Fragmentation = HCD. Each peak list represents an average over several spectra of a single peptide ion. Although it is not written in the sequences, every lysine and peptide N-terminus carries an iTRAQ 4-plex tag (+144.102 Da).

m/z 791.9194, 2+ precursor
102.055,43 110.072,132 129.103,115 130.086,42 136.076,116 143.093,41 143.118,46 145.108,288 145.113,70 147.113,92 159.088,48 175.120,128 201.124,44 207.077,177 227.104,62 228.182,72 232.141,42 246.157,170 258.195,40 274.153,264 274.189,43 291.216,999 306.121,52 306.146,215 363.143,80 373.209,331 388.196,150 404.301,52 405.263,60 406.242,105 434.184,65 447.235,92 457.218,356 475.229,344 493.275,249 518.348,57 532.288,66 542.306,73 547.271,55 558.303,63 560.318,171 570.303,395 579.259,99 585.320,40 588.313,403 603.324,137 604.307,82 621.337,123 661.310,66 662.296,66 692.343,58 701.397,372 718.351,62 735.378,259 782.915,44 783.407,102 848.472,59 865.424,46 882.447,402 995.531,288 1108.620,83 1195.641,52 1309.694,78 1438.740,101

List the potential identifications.
  ENSLLFNQSDK | high

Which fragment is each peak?
291.216 (y1); 588.313 (b4); 882.447 (y6); 570.303 (b4-18); 701.397 (b5); 457.218 (b3-18); 475.229 (b3); 995.531 (y7); 145.108 (cleaved tag); 274.153 (b1); 735.378 (y5); 493.275 (y3); 560.318 (a4); 246.157 (a1); 388.196 (b2); 603.324 (y4-18); 621.337 (y4); 406.242 (y2); 783.407 (precursor-17(2+)); 447.235 (a3); 1108.620 (y8); 604.307 (y4-17); 1309.694 (y10); 718.351 (y5-17); 848.472 (b6); 1195.641 (y9); 865.424 (y6-17); 782.915 (precursor-18(2+)); 201.124 (int(SL)); 274.189 (y1-17); 102.055 (Imm-E)

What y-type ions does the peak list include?
y1, y2, y3, y4, y5, y6, y7, y8, y9 and y10.

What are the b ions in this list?
b1, b2, b3, b4, b5 and b6.

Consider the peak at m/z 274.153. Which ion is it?
m/z 274.153 corresponds to b1, i.e. the first residue (E), charge 1+.